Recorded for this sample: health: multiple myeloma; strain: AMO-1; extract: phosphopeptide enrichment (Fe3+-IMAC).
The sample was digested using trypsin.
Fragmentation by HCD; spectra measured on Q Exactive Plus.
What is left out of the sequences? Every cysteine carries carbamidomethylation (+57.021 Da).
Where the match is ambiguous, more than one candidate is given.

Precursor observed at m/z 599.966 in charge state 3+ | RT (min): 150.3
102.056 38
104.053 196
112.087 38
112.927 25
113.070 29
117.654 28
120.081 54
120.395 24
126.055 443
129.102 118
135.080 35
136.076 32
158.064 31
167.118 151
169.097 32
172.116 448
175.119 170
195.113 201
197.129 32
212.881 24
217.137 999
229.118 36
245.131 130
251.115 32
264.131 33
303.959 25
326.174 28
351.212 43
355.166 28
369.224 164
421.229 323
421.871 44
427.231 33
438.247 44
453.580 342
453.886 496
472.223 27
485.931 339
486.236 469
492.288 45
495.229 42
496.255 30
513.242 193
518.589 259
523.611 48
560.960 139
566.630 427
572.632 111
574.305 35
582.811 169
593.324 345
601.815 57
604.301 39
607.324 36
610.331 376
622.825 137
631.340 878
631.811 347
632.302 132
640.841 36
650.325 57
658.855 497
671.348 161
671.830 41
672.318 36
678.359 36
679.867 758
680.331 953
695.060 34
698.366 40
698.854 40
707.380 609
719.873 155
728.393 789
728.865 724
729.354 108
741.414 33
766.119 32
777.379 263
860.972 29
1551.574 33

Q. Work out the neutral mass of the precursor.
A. The m/z less the proton mass (1.00728), all multiplied by 3, is 1796.876 Da.

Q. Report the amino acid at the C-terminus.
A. Arginine, i.e. R.

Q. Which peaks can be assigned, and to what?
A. 175.119 (y1 +R), 369.224 (y3 +PP), 631.811 (y9^2), 680.331 (y10^2 +P), 728.865 (y11^2 +P), 486.236 (y11^3), 777.379 (y12^2 +P), 518.589 (y12^3), 245.131 (b2 +ML), 351.212 (y3-H2O), 438.247 (y4-H3PO4), 582.811 (y9-H3PO4^2), 631.340 (y10-H3PO4^2), 679.867 (y11-H3PO4^2), 728.393 (y12-H3PO4^2), 421.229 (b4-H2O), 622.825 (b10-H2O^2), 217.137 (a2), 167.118 (PP-CO internal), 195.113 (PP internal), 104.053 (imm. M), 112.087 (imm. R-NH3)

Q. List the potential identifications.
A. MLPPPPMWRRS(ph)PPR
Reliability: 0.99